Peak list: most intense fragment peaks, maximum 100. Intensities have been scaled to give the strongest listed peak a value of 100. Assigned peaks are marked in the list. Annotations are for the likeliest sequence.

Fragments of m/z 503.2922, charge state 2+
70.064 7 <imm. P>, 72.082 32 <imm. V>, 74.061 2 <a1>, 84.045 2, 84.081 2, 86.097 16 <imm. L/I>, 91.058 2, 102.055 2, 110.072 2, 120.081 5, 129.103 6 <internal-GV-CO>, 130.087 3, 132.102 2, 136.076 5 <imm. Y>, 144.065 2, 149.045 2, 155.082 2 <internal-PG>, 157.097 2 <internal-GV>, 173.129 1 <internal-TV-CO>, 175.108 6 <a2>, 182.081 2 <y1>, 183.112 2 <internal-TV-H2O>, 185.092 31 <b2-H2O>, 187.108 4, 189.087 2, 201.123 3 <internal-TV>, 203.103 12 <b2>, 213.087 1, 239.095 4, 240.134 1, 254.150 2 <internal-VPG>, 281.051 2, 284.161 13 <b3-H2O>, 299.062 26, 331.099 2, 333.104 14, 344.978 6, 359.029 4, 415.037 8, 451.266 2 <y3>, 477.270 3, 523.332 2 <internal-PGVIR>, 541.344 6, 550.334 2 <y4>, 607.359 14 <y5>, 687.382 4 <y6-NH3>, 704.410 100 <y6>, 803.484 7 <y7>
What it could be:
#1 TTVPGVIRY (99%)
Modified residues: none
Monoisotopic mass: 1004.5655 Da
Explained intensity: 72%
Bond coverage: 6 of 8
Source protein: Developmentally-regulated GTP-binding protein 1 (DRG1, Q9Y295)
Protein positions: 100-108
Species: Homo sapiens
Precursor neutral mass: 1004.570 Da

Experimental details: The sample originates from Homo sapiens. Sample preparation did not include digestion with a protease. MS used: orbitrap.